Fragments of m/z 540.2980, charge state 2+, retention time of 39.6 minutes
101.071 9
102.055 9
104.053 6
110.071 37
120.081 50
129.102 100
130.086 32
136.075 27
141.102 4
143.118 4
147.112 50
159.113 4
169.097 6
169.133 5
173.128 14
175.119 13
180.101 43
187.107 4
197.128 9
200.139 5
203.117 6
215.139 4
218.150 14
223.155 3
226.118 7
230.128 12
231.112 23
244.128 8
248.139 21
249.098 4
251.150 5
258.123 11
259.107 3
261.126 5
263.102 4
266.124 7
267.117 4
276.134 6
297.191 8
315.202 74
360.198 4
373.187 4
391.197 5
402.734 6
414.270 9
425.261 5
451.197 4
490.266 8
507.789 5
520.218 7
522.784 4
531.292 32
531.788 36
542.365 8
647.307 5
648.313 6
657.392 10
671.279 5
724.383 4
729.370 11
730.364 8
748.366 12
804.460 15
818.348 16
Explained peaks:
- y1, 147.11
- y2, 218.15
- y3, 315.20
- y4, 414.27
- y5, 542.37
- y6, 657.39
- y7, 804.46
- y7^2, 402.73
- b2, 276.13
- y1-H2O, 129.10
- y1-NH3, 130.09
- y2-H2O, 200.14
- y3-H2O, 297.19
- b2-H2O, 258.12
- b2-NH3, 259.11
- b4-H2O, 520.22
- b5-H2O, 648.31
- b6-NH3, 748.37
- a1, 101.07
- a2, 248.14
- precursor-H2O^2, 531.29
- precursor-NH3^2, 531.79
- internal PA-CO, 141.10
- internal PA, 169.10
- internal VP-CO, 169.13
- internal VP, 197.13
- internal DK, 244.13
- internal FD, 263.10
- internal FDK, 391.20
- internal FDKV, 490.27
- Imm-F, 120.08
Candidates: {"QFFDKVPAK": "high"}
Mods: none; Monoisotopic mass: 1078.5811 Da; Precursor error: +0.3 ppm; Share of listed intensity explained: 65%; Backbone bonds with an ion: 7 of 8; Protein's organism: Homo sapiens; Stretches of unproven order: Q1-F2

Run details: The analysed material came from Homo sapiens. The sample: method: strong cation exchange fractionation; extract: strong cation exchange peptide fraction; fraction: SCX fraction X. Proteolysis: trypsin. Fragmentation mode: HCD.